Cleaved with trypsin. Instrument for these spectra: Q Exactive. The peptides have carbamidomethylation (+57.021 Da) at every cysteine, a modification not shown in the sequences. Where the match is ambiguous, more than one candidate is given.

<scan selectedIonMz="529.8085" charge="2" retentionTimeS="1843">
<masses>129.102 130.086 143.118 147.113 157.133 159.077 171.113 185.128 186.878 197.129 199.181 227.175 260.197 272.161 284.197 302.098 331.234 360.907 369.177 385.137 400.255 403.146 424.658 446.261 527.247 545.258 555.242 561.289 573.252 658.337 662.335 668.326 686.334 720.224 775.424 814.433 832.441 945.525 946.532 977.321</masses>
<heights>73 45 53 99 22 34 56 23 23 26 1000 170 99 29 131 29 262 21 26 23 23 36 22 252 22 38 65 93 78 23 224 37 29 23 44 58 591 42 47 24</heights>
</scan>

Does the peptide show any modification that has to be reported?
Yes, specifically deamidation on N7.

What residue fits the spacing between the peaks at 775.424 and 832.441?
The two peaks differ by 57.017; this matches glycine (G), residue mass 57.021.

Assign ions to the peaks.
{"147.113": "y(1)", "260.197": "y(2)", "331.234": "y(3)", "446.261": "y(4)", "561.289": "y(5)", "662.335": "y(6)", "775.424": "y(7)", "832.441": "y(8)", "945.525": "y(9)", "227.175": "b(2)", "284.197": "b(3)", "129.102": "y(1)-H2O", "130.086": "y(1)-NH3", "814.433": "y(8)-H2O", "199.181": "a(2)", "143.118": "internal IG-CO", "157.133": "internal AL-CO", "171.113": "internal IG", "185.128": "internal AL", "272.161": "internal GLT", "302.098": "internal DN[Deamidated]A", "403.146": "internal TDN[Deamidated]A", "946.532": "y(9) isotope"}

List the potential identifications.
#1 LIGLTDN[Deamidated]ALK - 99%

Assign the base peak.
Peak m/z 199.181 -> a(2): the first 2 residues (LI), charge 1+, minus CO.

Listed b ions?
b2 and b3.

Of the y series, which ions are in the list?
y1, y2, y3, y4, y5, y6, y7, y8 and y9.

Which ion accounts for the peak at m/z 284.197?
m/z 284.197 is due to b(3), that is, the first 3 residues (LIG), charge 1+.